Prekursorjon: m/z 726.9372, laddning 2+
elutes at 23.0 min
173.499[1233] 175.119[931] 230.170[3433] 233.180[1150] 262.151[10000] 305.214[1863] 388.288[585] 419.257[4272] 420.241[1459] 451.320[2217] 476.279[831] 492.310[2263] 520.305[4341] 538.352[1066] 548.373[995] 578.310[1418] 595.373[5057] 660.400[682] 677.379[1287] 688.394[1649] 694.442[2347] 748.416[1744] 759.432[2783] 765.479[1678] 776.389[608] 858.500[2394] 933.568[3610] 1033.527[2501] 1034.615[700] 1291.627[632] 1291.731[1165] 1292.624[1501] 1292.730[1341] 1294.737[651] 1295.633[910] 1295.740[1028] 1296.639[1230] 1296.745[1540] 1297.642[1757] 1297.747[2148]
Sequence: [+304.2071]-NTPAAVGSK[+304.2071], probability 99%
Calculated mass: 1451.8593 Da
Intensity explained: 47%
Backbone bonds with an ion: 7 of 8
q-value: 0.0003
Stretches of unproven order: P3-A4
Fragment matches:
305.214,intact tag
419.257,b1
451.320,y1
492.310,a2
520.305,b2
538.352,y2
595.373,y3
660.400,a4
688.394,b4
694.442,y4
759.432,b5
765.479,y5
858.500,b6
933.568,y7
1034.615,y8

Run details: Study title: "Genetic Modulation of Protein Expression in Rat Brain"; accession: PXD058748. The biological material was derived from Rattus norvegicus. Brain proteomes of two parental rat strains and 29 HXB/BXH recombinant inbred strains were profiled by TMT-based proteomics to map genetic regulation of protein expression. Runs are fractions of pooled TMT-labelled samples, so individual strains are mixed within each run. Sample details: material: whole brain. Digestion was done with trypsin. Which instrument and fragmentation? Orbitrap Fusion and HCD.